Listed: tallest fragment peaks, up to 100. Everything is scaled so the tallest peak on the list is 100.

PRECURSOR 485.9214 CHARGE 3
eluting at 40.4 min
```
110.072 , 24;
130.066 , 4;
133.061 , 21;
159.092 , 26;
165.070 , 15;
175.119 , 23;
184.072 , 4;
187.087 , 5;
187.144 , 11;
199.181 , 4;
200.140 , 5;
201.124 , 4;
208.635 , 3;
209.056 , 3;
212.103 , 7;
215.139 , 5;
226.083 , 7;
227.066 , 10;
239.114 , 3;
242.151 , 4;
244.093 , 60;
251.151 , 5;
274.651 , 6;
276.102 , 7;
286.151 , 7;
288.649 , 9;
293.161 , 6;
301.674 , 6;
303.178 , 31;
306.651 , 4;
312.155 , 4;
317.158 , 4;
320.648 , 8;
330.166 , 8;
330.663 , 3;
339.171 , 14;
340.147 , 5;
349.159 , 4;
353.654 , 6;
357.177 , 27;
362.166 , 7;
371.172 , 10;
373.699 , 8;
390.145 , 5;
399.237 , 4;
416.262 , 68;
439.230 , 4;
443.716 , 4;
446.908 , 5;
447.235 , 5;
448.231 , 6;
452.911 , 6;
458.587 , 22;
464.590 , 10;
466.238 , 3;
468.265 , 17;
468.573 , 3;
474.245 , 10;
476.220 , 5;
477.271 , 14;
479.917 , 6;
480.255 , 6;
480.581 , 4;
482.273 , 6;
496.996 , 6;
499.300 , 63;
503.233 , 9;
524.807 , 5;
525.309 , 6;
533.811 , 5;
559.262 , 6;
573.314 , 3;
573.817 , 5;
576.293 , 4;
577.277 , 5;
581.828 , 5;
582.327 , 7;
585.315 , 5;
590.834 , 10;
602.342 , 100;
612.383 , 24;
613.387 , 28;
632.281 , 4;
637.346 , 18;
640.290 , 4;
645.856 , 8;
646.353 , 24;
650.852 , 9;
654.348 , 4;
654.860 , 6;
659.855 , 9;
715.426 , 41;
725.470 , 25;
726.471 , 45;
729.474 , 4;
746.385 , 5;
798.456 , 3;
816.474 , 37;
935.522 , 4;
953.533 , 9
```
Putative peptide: M[+15.9949]QNLHTLWLQR
Posterior probability: 99%
Formula: C64H102N20O17S
Monoisotopic mass: 1454.7453 Da
Precursor mass error: -2.0 ppm
Protein: Leucine-rich repeat-containing protein 39 (LRRC39, Q96DD0)
Protein's organism: Homo sapiens
Precursor neutral mass: 1454.742 Da
Peak labels: {"175.119": "y1", "303.178": "y2", "416.262": "y3", "208.635": "y3^2", "602.342": "y4", "301.674": "y4^2", "715.426": "y5", "816.474": "y6", "953.533": "y7", "477.271": "y7^2", "533.811": "y8^2", "590.834": "y9^2", "654.860": "y10^2", "276.102": "b2", "390.145": "b3", "503.233": "b4", "640.290": "b5", "320.648": "b5^2", "371.172": "b6^2", "286.151": "y2-NH3", "399.237": "y3-NH3", "585.315": "y4-NH3", "293.161": "y4-NH3^2", "798.456": "y6-H2O", "935.522": "y7-H2O", "468.265": "y7-H2O^2", "524.807": "y8-H2O^2", "581.828": "y9-H2O^2", "645.856": "y10-H2O^2", "646.353": "y10-NH3^2", "212.103": "b2-CH4SO", "439.230": "b4-CH4SO", "576.293": "b5-CH4SO", "362.166": "b6-H2O^2", "464.590": "precursor-CH4SO^3", "479.917": "precursor-H2O^3", "187.144": "internal TL-CO", "215.139": "internal TL", "239.114": "internal HT", "242.151": "internal LQ", "251.151": "internal LH", "110.072": "H immonium", "159.092": "W immonium", "480.255": "precursor-H2O^3+i", "525.309": "y8-H2O^2+i", "582.327": "y9-H2O^2+i"}

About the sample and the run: The sample analysed here came from Homo sapiens. Enzymatic digestion was performed using trypsin. The fragmentation method was HCD.